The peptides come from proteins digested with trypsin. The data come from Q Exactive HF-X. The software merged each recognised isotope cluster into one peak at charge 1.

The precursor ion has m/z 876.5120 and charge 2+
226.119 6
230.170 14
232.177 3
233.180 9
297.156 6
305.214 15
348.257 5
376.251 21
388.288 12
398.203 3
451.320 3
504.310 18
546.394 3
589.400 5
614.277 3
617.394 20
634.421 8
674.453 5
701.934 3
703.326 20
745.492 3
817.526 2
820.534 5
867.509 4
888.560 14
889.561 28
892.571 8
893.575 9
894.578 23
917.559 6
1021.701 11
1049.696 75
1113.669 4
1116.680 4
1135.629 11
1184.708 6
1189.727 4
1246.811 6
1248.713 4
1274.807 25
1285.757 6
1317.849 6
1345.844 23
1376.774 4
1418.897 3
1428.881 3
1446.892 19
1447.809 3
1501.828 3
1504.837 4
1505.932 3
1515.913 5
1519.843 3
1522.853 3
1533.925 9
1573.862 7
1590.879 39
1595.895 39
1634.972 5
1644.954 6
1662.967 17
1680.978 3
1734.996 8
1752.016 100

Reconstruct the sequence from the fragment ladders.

Precursor: m/z 876.5120; charge: 2+; neutral mass: 1751.009 Da.

y ladder (C-terminus first), start = water + proton (19.018):
y ion 703.326: +684.308 = a gap, left open
y ion 1135.629: +432.303 = K(+304.21)
y ion 1248.713: +113.084 = L/I
y ion 1376.774: +128.061 = Q
Going from the last y ion to the whole peptide (MH+): 375.24 = A with the terminal +304.21

For the b series, read from the N-terminus and start from a proton (1.007):
b1 376.251: +375.244 = A with the terminal +304.21
b2 504.310: +128.059 = Q
b3 617.394: +113.084 = L/I
b4 1049.696: +432.302 = K(+304.21)
b6 1274.807: +225.111 = maybe P + Q; order not shown
b7 1345.844: +71.037 = A
b8 1446.892: +101.048 = T
b9 1533.925: +87.033 = S
b10 1662.967: +129.042 = E
Going from the last b ion to the whole peptide (MH+ minus water): 71.04 = A

Reading, N- to C-terminus: [+304.2071]-AQLK[+304.2071](225.111 Da)ATSEA (unresolved stretches are given as masses). Any L could be I.

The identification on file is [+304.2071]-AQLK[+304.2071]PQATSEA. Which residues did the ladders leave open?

- PQ: calculated 225.111, observed 225.111
Peptide mass: 1751.007 Da (calculated).

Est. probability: 0.99
Peaks accounted for: y7 (703.326), y8 +K[+304.2071] (1135.629), y9 +L (1248.713), y10 +Q (1376.774), b1 +[+304.2071]-A (376.251), b2 +Q (504.310), b3 +L (617.394), b4 +K[+304.2071] (1049.696), b6 +PQ (1274.807), b7 +A (1345.844), b8 +T (1446.892), b9 +S (1533.925), b10 +E (1662.967), b8-H2O (1428.881), b9-H2O (1515.913), b10-H2O (1644.954), a1 (348.257), a3 (589.400), a4 (1021.701), a6 (1246.811), a7 (1317.849), a8 (1418.897), a9 (1505.932), a10 (1634.972), precursor-H2O++ (867.509), precursor (1752.016), int(PQA) (297.156), int(PQAT) (398.203), int(PQATSE) (614.277), int(QLK[+304.2071]) (674.453), intact tag (305.214)